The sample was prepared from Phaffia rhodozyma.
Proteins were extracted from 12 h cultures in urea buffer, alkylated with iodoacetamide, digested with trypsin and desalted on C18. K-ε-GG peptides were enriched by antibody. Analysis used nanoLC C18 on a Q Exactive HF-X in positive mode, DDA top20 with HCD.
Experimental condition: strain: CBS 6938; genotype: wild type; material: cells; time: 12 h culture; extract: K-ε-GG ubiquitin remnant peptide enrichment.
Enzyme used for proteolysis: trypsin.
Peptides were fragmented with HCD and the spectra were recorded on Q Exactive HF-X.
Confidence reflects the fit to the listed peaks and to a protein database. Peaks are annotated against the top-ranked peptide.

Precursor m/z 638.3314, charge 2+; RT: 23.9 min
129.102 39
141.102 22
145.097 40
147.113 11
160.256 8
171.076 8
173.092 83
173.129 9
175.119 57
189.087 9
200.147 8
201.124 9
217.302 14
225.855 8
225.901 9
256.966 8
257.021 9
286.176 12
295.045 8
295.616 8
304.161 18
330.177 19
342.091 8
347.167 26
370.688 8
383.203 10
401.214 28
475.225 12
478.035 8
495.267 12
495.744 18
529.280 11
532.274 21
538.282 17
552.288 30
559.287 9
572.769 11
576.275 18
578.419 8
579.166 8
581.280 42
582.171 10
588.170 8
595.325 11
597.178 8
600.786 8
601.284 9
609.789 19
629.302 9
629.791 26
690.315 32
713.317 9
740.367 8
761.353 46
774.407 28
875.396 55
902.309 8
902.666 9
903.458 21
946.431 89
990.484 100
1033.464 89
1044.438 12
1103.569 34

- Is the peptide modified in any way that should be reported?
  Yes - a diglycine remnant of ubiquitin on K6.

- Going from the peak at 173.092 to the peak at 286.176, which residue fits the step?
  The distance between the peaks is 113.084, which fits the residue mass of leucine or isoleucine (L/I), 113.084.

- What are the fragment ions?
  a2+ at 145.097 | b2+ at 173.092 | y1+ at 175.119 | b3+ at 286.176 | y2+ at 304.161 | y7++ at 495.744 | y4+ at 532.274 | y8++ at 552.288 | y5+ at 774.407 | y6+ at 903.458 | y7+ at 990.484 | y8+ at 1103.569

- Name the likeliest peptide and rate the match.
  TALSEK[+114.0429]EVER
Est. probability: 99%

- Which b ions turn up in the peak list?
  b2 and b3.

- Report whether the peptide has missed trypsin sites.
  Zero.

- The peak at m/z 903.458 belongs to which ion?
  The signal at m/z 903.458 corresponds to y6+, namely the last 6 residues (EKEVER), charge 1+.